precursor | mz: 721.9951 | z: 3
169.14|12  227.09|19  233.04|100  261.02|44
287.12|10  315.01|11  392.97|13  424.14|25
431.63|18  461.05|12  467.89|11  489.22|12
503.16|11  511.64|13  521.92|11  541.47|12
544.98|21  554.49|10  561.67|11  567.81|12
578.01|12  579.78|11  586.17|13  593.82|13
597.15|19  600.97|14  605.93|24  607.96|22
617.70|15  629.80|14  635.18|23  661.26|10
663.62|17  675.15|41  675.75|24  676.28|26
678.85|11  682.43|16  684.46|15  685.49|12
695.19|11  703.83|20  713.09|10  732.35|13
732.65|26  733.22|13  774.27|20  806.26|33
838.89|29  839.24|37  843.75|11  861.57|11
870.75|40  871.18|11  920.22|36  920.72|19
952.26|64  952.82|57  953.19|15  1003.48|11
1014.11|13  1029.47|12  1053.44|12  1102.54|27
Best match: M[Oxidation]LYEM[Oxidation]DGVSEDLAREAFR
Assignment confidence: firm
PTMs: oxidation on M1 and oxidation on M5
Formula: C91H142N24O33S2
Calculated mass: 2162.9613 Da
Precursor error: +1.0 ppm
Share of listed intensity explained: 29%
Cleavages seen: 5 of 17
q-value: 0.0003
Source protein: Large ribosomal subunit protein uL16 (rplP, Q0K626)
Protein positions: 102-119
Species: Cupriavidus necator
Measured neutral mass: 2162.963 Da
Order taken from the database: M1-L2, G7-R18
Interpreted peaks:
| m/z | ion |
|---|---|
| 233.04 | a2 |
| 952.26 | y16++ |
| 261.02 | b2 |
| 675.15 | y12++ |
| 870.75 | y15++ |
| 806.26 | y14++ |
| 424.14 | b3 |
| 733.22 | y13++ |
| 489.22 | y13+++ or y8++ |

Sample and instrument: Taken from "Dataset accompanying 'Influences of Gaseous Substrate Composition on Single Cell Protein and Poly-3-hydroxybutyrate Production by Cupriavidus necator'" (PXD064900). The sample originates from Cupriavidus necator H16. The enzyme used for digestion was trypsin. Measurements were performed with Orbitrap Fusion Lumos as the instrument. Fragment m/z values are accurate only to about 0.5.